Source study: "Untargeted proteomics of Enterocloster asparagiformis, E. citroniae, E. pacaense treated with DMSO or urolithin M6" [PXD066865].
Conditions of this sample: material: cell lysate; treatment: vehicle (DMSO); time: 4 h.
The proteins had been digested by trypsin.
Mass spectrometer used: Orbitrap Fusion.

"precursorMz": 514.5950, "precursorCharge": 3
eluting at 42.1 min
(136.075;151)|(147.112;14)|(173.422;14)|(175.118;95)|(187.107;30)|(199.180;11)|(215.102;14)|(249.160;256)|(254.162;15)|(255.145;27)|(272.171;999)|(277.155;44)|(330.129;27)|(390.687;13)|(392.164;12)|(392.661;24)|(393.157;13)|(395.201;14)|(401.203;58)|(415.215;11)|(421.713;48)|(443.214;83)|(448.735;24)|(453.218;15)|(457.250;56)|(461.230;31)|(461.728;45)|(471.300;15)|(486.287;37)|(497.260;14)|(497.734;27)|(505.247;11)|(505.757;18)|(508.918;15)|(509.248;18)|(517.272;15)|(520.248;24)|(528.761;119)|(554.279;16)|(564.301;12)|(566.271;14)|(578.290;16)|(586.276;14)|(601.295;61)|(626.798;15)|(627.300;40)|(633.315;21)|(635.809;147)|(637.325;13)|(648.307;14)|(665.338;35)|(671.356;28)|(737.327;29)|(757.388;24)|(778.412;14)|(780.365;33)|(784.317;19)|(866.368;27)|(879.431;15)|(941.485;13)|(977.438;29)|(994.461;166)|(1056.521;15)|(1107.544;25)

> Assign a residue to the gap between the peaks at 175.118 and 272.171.
Peak-to-peak difference 97.053; matches proline (P), residue mass 97.053.

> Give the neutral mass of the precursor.
1540.763 Da, where the mass equals 3 times (m/z − 1.00728).

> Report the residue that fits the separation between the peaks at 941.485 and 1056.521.
The two peaks differ by 115.036; this matches aspartate (D), residue mass 115.027.

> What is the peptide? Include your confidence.
YIKEHNGVDVDPR [99%]

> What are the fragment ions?
| m/z | ion |
|---|---|
| 136.075 | imm. Y |
| 175.118 | y1 |
| 187.107 | internal VD-CO |
| 215.102 | internal VD |
| 249.160 | a2 |
| 254.162 | y2-H2O |
| 255.145 | y2-NH3 |
| 272.171 | y2 |
| 277.155 | b2 |
| 330.129 | internal DVD |
| 421.713 | b7 2+ |
| 508.918 | precursor-NH3 3+ |
| 509.248 | internal KEHN |
| 517.272 | b4-NH3 |
| 520.248 | b9-NH3 2+ |
| 528.761 | b9 2+ |
| 578.290 | b10 2+ |
| 601.295 | y5 |
| 626.798 | b11-H2O 2+ |
| 627.300 | b11-NH3 2+ |
| 633.315 | y11 2+ |
| 635.809 | b11 2+ |
| 671.356 | b5 |
| 757.388 | y7 |
| 941.485 | b8 |
| 1056.521 | b9 |

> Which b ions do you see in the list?
b2, b5, b7, b8, b9, b10 and b11.

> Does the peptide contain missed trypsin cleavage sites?
1 (after K3).

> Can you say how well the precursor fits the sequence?
Theoretical m/z = 514.5951, thus error = -0.2 ppm.

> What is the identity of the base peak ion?
Identity of m/z 272.171: y2 - the last 2 residues (PR), charge 1+.